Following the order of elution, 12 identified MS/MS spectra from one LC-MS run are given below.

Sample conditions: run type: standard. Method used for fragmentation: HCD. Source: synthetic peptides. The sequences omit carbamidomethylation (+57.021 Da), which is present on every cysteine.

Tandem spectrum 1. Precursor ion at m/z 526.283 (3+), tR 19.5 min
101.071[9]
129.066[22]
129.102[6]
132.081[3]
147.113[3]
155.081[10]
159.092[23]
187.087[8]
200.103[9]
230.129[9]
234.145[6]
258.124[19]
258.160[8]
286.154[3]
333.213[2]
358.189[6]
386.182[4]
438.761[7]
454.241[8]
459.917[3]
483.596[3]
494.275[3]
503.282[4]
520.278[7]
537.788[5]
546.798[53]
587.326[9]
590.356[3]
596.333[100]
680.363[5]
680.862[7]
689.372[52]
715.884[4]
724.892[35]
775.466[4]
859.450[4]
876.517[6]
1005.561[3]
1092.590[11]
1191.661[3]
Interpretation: GAAWVSETGKKEVSK
Estimated probability: 0.99
Competing matches: nothing close
Ions assigned:
147.113,y1
234.145,y2
333.213,y3
590.356,y5
775.466,y7
876.517,y8
438.761,y8^2
1005.561,y9
503.282,y9^2
1092.590,y10
546.798,y10^2
1191.661,y11
596.333,y11^2
689.372,y12^2
459.917,y12^3
724.892,y13^2
483.596,y13^3
129.066,b2
200.103,b3
386.182,b4
129.102,y1-18
494.275,y9-18^2
537.788,y10-18^2
587.326,y11-18^2
680.363,y12-18^2
680.862,y12-17^2
715.884,y13-18^2
101.071,a2
358.189,a4
520.278,precursor-18^3
230.129,int AW-28
258.124,int AW
258.160,int WV-28
286.154,int WV
159.092,immonium W

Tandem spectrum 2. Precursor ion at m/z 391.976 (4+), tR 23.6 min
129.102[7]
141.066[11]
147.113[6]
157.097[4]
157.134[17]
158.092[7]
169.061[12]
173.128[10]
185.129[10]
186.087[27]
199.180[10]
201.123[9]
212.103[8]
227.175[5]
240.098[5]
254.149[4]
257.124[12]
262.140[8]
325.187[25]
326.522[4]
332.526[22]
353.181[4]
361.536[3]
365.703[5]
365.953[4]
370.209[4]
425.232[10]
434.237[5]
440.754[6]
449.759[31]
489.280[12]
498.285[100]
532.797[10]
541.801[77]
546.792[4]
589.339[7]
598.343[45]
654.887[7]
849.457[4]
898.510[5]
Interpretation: ANALLSPPRAPSKDK
Estimated probability: 0.99
Competing matches: nothing close
Ions assigned:
147.113,y1
262.140,y2
898.510,y8
449.759,y8^2
498.285,y9^2
332.526,y9^3
541.801,y10^2
361.536,y10^3
598.343,y11^2
654.887,y12^2
186.087,b2
257.124,b3
370.209,b4
129.102,y1-18
440.754,y8-18^2
489.280,y9-18^2
532.797,y10-18^2
589.339,y11-18^2
169.061,b2-17
240.098,b3-17
353.181,b4-17
158.092,a2
157.134,int AL-28
173.128,int LS-28
185.129,int AL
199.180,int LL-28
201.123,int LS
227.175,int LL

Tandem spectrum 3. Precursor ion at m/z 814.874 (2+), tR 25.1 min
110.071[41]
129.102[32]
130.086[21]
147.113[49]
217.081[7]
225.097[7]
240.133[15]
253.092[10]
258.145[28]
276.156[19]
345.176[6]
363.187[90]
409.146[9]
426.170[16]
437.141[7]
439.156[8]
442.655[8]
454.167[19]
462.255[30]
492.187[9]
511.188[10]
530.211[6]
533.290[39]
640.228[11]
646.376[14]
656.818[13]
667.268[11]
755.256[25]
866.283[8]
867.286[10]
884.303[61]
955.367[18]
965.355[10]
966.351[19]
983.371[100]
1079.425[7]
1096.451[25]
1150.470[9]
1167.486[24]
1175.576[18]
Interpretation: NSDHGEDEVIAVSEK
Estimated probability: 0.99
Competing matches: nothing close
Ions assigned:
147.113,y1
276.156,y2
363.187,y3
462.255,y4
533.290,y5
646.376,y6
1175.576,y11
656.818,y12^2
454.167,b4
511.188,b5
640.228,b6
755.256,b7
884.303,b8
442.655,b8^2
983.371,b9
492.187,b9^2
1096.451,b10
1167.486,b11
129.102,y1-18
130.086,y1-17
258.145,y2-18
345.176,y3-18
437.141,b4-17
866.283,b8-18
965.355,b9-18
966.351,b9-17
1079.425,b10-17
1150.470,b11-17
426.170,a4
955.367,a9
217.081,int SE
225.097,int DH-28
253.092,int DH
439.156,int DHGE
110.071,immonium H

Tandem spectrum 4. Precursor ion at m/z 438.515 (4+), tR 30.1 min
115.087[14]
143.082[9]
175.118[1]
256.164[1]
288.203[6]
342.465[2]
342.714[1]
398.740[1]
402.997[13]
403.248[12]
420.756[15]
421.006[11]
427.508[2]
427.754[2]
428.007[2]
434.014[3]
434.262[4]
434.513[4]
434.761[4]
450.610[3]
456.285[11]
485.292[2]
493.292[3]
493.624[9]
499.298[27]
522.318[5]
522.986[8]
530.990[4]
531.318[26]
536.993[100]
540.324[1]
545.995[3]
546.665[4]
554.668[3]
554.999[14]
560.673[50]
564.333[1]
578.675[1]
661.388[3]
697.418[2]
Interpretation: AALETVIRRARPELR
Estimated probability: 0.95
Competing matches: nothing close
Ions assigned:
175.118,y1
288.203,y2
456.285,y11^3
499.298,y12^3
536.993,y13^3
402.997,y13^4
560.673,y14^3
420.756,y14^4
143.082,b2
256.164,b3
427.754,b8^2
115.087,a2
434.014,precursor-18^4
434.262,precursor-17^4
403.248,y13^4 13C
421.006,y14^4 13C
434.513,precursor-17^4 13C
434.761,precursor-17^4 13C2

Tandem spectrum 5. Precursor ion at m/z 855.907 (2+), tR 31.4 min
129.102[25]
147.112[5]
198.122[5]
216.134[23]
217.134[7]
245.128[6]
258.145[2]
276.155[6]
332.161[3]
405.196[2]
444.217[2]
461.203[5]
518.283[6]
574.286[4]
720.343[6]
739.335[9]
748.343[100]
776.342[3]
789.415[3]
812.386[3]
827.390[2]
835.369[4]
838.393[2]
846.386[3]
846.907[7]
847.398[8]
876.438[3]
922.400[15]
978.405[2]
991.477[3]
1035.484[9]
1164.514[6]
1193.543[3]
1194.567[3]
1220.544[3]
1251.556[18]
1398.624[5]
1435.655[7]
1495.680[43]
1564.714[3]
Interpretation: SKPFSELSDSDLEEK
Estimated probability: 0.99
Competing matches: nothing close
Ions assigned:
147.112,y1
276.155,y2
405.196,y3
518.283,y4
720.343,y6
835.369,y7
922.400,y8
1035.484,y9
1164.514,y10
1251.556,y11
1398.624,y12
1495.680,y13
748.343,y13^2
812.386,y14^2
216.134,b2
789.415,b7
876.438,b8
991.477,b9
1193.543,b11
1435.655,b13
1564.714,b14
129.102,y1-18
258.145,y2-18
739.335,y13-18^2
198.122,b2-18
846.907,precursor-18^2
847.398,precursor-17^2
217.134,int PF-28
245.128,int PF
332.161,int PFS
461.203,int PFSE
574.286,int PFSEL

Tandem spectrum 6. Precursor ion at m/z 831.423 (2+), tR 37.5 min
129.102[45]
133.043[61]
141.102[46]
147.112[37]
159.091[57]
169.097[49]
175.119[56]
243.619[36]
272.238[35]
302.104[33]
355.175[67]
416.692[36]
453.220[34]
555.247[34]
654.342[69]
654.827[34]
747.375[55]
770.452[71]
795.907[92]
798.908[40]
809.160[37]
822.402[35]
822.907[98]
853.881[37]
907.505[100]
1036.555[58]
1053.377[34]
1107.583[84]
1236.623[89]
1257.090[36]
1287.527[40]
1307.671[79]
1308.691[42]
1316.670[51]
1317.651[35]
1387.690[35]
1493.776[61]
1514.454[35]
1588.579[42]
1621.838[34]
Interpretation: APWAEAEHSALNPLR
Estimated probability: 0.99
Competing matches: nothing close
Ions assigned:
175.119,y1
770.452,y7
907.505,y8
1036.555,y9
1107.583,y10
1236.623,y11
1307.671,y12
654.342,y12^2
1493.776,y13
747.375,y13^2
795.907,y14^2
169.097,b2
355.175,b3
555.247,b5
141.102,a2
822.402,precursor-18^2
822.907,precursor-17^2
159.091,immonium W

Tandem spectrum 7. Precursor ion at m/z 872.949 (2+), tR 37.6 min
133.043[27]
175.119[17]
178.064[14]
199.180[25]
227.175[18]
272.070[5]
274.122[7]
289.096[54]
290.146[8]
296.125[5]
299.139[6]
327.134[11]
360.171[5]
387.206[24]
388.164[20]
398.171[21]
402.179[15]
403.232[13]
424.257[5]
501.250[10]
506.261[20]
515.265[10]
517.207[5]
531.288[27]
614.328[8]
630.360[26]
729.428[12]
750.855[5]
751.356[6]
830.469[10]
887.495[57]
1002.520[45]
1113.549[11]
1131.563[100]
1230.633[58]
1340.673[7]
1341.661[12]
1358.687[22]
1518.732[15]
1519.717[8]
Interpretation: ILCQVEDGTVVQLDR
Estimated probability: 0.99
Competing matches: nothing close
Ions assigned:
175.119,y1
290.146,y2
403.232,y3
531.288,y4
630.360,y5
729.428,y6
830.469,y7
887.495,y8
1002.520,y9
1131.563,y10
1230.633,y11
1358.687,y12
1518.732,y13
227.175,b2
387.206,b3
515.265,b4
614.328,b5
1113.549,y10-18
1340.673,y12-18
1341.661,y12-17
750.855,y13-18^2
751.356,y13-17^2
199.180,a2
274.122,int LC
289.096,int CQ
388.164,int CQV
402.179,int LCQ
501.250,int LCQV
517.207,int CQVE
133.043,immonium C(cam)

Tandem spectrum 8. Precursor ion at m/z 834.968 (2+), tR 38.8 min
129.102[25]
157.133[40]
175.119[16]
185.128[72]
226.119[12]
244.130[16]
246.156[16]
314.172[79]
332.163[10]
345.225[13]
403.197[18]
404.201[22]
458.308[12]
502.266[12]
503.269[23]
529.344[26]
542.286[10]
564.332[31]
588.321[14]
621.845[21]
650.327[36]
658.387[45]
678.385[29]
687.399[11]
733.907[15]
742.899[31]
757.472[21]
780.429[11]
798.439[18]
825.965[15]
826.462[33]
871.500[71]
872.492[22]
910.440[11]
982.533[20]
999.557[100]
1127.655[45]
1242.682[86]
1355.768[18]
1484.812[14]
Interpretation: ALEIDKQNVEALVAR
Estimated probability: 0.99
Competing matches: nothing close
Ions assigned:
175.119,y1
246.156,y2
345.225,y3
458.308,y4
529.344,y5
658.387,y6
871.500,y8
999.557,y9
1127.655,y10
564.332,y10^2
1242.682,y11
621.845,y11^2
1355.768,y12
678.385,y12^2
1484.812,y13
742.899,y13^2
185.128,b2
314.172,b3
542.286,b5
798.439,b7
982.533,y9-17
733.907,y13-18^2
780.429,b7-18
157.133,a2
825.965,precursor-18^2
826.462,precursor-17^2
244.130,int DK

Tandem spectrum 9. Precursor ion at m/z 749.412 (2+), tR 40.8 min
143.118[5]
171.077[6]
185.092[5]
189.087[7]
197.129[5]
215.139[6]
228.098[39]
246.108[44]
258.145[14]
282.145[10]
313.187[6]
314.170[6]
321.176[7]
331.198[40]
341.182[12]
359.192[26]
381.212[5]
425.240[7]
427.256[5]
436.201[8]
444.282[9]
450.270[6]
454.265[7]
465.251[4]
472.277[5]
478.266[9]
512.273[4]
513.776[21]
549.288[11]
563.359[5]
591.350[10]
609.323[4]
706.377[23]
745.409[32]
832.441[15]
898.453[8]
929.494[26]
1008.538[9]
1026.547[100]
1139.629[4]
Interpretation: TSGLLPPSPVLDSSK
Estimated probability: 0.99
Competing matches: nothing close
Ions assigned:
321.176,y3
436.201,y4
549.288,y5
745.409,y7
832.441,y8
929.494,y9
465.251,y9^2
1026.547,y10
513.776,y10^2
1139.629,y11
189.087,b2
246.108,b3
359.192,b4
472.277,b5
1008.538,y10-18
171.077,b2-18
228.098,b3-18
341.182,b4-18
454.265,b5-18
331.198,a4
444.282,a5
185.092,int PS
197.129,int PV
258.145,int SGL
282.145,int PPS
381.212,int PSPV
425.240,int PVLD
478.266,int PPSPV
512.273,int PVLDS
591.350,int PPSPVL
609.323,int PSPVLD

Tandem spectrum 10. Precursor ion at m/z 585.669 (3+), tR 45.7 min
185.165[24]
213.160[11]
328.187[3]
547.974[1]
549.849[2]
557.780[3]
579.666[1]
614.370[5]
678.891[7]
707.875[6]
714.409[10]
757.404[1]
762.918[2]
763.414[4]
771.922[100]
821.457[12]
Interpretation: LVDAEEVARLWGLRK
Estimated probability: 0.90
Competing matches: nothing close
Ions assigned:
549.849,y9^2
614.370,y10^2
678.891,y11^2
714.409,y12^2
771.922,y13^2
821.457,y14^2
547.974,y14^3
213.160,b2
328.187,b3
762.918,y13-18^2
763.414,y13-17^2
185.165,a2
579.666,precursor-18^3

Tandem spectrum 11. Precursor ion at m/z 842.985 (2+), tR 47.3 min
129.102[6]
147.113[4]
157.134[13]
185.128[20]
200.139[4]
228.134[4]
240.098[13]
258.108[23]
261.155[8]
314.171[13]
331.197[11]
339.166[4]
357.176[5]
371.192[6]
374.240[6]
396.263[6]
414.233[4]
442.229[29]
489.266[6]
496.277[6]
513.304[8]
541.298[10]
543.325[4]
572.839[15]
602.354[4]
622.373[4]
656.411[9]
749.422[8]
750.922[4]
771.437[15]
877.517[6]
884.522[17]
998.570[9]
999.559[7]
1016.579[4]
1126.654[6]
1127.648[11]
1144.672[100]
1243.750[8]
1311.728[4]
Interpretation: ALEQVPGLKFLDLNK
Estimated probability: 0.99
Competing matches: nothing close
Ions assigned:
147.113,y1
261.155,y2
374.240,y3
489.266,y4
602.354,y5
749.422,y6
877.517,y7
1144.672,y10
572.839,y10^2
1243.750,y11
622.373,y11^2
750.922,y13^2
185.128,b2
314.171,b3
442.229,b4
541.298,b5
1311.728,b12
129.102,y1-18
1126.654,y10-18
1127.648,y10-17
157.134,a2
414.233,a4
513.304,a5
200.139,int QV-28
228.134,int QV
240.098,int EQ-18
258.108,int EQ
339.166,int EQV-18
357.176,int EQV
371.192,int LEQ
396.263,int PGLK
543.325,int PGLKF
656.411,int PGLKFL

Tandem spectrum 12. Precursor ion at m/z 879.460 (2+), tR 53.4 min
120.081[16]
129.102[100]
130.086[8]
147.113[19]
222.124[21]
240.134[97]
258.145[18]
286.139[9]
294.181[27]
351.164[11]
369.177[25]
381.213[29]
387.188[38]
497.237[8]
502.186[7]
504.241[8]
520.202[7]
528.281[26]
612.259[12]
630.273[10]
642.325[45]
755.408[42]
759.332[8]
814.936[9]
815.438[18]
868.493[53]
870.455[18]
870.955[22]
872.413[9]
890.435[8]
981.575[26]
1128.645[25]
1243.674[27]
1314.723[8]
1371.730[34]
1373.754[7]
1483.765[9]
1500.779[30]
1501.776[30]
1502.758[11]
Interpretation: EKEGADFILLNFSFK
Estimated probability: 0.99
Competing matches: nothing close
Ions assigned:
147.113,y1
294.181,y2
381.213,y3
528.281,y4
642.325,y5
755.408,y6
868.493,y7
981.575,y8
1128.645,y9
1243.674,y10
1371.730,y12
1500.779,y13
814.936,y14^2
258.145,b2
387.188,b3
630.273,b6
129.102,y1-18
130.086,y1-17
240.134,b2-18
369.177,b3-18
497.237,b5-18
612.259,b6-18
759.332,b7-18
872.413,b8-18
870.455,precursor-18^2
120.081,immonium F
870.955,precursor-18^2 13C
1501.776,y13 13C